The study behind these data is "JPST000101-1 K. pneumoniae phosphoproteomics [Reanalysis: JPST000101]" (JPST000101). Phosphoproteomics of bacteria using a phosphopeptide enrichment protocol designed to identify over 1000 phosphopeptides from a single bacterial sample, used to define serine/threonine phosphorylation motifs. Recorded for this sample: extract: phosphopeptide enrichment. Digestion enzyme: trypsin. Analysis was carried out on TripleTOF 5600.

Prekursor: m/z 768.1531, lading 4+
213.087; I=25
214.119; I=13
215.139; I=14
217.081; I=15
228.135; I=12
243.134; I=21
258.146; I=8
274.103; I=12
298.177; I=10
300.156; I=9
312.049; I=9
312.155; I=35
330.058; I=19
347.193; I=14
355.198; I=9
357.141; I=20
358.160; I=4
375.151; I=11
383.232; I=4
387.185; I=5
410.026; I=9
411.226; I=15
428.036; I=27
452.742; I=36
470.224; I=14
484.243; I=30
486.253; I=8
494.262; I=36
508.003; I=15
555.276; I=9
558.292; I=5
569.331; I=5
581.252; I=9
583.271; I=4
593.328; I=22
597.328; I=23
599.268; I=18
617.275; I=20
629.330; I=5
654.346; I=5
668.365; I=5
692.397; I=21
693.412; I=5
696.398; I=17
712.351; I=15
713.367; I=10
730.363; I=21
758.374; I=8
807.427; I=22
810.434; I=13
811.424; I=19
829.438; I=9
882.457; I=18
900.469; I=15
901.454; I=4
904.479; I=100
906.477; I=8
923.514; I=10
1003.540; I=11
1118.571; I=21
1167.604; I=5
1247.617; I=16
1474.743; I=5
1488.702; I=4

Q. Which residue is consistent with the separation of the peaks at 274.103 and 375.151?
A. The step is 101.048; threonine (T) has residue mass 101.048 and matches it.

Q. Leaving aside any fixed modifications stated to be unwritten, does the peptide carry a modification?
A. No modifications to list.

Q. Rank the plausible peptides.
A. {"DTGTIEIVAPLSGEIVNIEDVPDVVFAEK": "99%"}

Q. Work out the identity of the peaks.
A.
y8	904.479
y8++	452.742
y4	494.262
int. DVP	312.155
int. PLSGE	484.243
int. PD	213.087
int. PLSGEI	597.328
y5	593.328
y7	807.427
y6	692.397
b7	730.363
y10	1118.571
int. IE	243.134
b6	617.275
b4-H2O	357.141
b8-H2O	811.424
b9-H2O	882.457
b6-H2O	599.268
y11	1247.617
b7-H2O	712.351
b2	217.081
int. VPDV	411.226
b9	900.469
int. TI	215.139
b5-H2O	470.224
y3	347.193
int. VN	214.119
int. NI	228.135
b3	274.103
b4	375.151
y9	1003.540
int. PLS	298.177
int. GEI	300.156
int. PLSG	355.198
b8	829.438
y2-H2O	258.146
int. PDVVFA	629.330
y13	1474.743
int. PDVVF	558.292
int. LSGE	387.185
int. IED	358.160

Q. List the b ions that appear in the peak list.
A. b2, b3, b4, b6, b7, b8 and b9.

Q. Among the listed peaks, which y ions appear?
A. y3, y4, y5, y6, y7, y8, y9, y10, y11 and y13.

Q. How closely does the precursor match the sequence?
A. The m/z calculates to 768.1524, so the error is +0.9 ppm.

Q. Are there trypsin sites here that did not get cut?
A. No.